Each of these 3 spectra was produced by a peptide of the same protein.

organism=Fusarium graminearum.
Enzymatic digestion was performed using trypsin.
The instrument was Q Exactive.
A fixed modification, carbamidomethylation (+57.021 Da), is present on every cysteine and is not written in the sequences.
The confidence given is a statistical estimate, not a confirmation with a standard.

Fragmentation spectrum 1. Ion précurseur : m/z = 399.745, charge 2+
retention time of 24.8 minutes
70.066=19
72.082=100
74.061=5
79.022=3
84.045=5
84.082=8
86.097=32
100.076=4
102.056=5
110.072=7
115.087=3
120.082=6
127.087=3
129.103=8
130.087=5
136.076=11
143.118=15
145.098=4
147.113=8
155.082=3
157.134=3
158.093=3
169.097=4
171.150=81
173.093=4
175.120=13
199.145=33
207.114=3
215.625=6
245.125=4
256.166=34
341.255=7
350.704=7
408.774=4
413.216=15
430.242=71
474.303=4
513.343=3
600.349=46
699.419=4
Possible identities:
* VVGIPASR: very strong
Matched peaks: {"y1 +R": 175.120, "y4 +PAS": 430.242, "y4++": 215.625, "y6 +GI": 600.349, "y7 +V": 699.419, "b2 +VV": 199.145, "b3 +G": 256.166, "y1-NH3": 158.093, "y2-NH3": 245.125, "y4-NH3": 413.216, "y4-NH3++": 207.114, "a2": 171.150, "internal PA": 169.097, "Imm-P": 70.066, "Imm-V": 72.082, "Imm-L/I": 86.097}

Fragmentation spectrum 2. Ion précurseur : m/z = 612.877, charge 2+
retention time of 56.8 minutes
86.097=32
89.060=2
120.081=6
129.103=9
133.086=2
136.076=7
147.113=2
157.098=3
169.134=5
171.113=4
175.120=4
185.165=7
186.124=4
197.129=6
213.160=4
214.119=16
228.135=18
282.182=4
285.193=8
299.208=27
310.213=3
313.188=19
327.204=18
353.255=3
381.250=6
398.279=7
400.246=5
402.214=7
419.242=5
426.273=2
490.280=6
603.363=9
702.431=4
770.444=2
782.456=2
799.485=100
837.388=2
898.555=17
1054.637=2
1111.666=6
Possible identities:
* IGGVVPVLAPFR: very strong
Matched peaks: {"y1 +R": 175.120, "y3 +PF": 419.242, "y4 +A": 490.280, "y5 +L": 603.363, "y6 +V": 702.431, "y7 +P": 799.485, "y7++": 400.246, "y8 +V": 898.555, "y10 +GV": 1054.637, "y11 +G": 1111.666, "b2 +IG": 171.113, "b3 +G": 228.135, "b4 +V": 327.204, "b5 +V": 426.273, "y3-NH3": 402.214, "y7-NH3": 782.456, "a4": 299.208, "a5": 398.279, "internal GV-CO": 129.103, "internal GV": 157.098, "internal VP-CO": 169.134, "internal VL-CO": 185.165, "internal VP": 197.129, "internal VL": 213.160, "internal GGV": 214.119, "internal LAP": 282.182, "internal PVL": 310.213, "internal GGVV": 313.188, "internal PVLA": 381.250, "Imm-L/I": 86.097, "Imm-F": 120.081}

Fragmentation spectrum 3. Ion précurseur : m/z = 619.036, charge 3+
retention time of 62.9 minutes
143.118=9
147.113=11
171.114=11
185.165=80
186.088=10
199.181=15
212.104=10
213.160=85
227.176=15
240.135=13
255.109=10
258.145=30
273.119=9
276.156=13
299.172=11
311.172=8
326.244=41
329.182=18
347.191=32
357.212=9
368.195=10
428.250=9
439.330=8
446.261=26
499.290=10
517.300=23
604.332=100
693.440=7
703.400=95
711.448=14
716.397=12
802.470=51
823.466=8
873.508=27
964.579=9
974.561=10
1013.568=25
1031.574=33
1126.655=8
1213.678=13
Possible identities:
* IVLLGQSLGTAVVSAVAEK: very strong
Matched peaks: {"y1 +K": 147.113, "y2 +E": 276.156, "y3 +A": 347.191, "y4 +V": 446.261, "y5 +A": 517.300, "y6 +S": 604.332, "y7 +V": 703.400, "y8 +V": 802.470, "y9 +A": 873.508, "y10 +T": 974.561, "y11 +G": 1031.574, "b2 +IV": 213.160, "b3 +L": 326.244, "b4 +L": 439.330, "b7 +GQS": 711.448, "y2-H2O": 258.145, "y3-H2O": 329.182, "y4-H2O": 428.250, "y5-H2O": 499.290, "y11-H2O": 1013.568, "y12-H2O": 1126.655, "y13-H2O": 1213.678, "b10-H2O": 964.579, "a2": 185.165, "internal LG-CO": 143.118, "internal LG": 171.114, "internal GQ": 186.088, "internal LL-CO": 199.181, "internal LL": 227.176, "internal GQS-H2O": 255.109, "internal GQS": 273.119, "internal LGQ": 299.172, "internal AVVS": 357.212}

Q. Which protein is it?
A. Chromosome 4, complete genome (FG09396.1, I1RYE9, Gibberella zeae).

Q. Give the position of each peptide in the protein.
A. VVGIPASR (189-196), IVLLGQSLGTAVVSAVAEK (197-215), IGGVVPVLAPFR (244-255).

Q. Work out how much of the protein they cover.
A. 39 of the 398 residues, or 10%.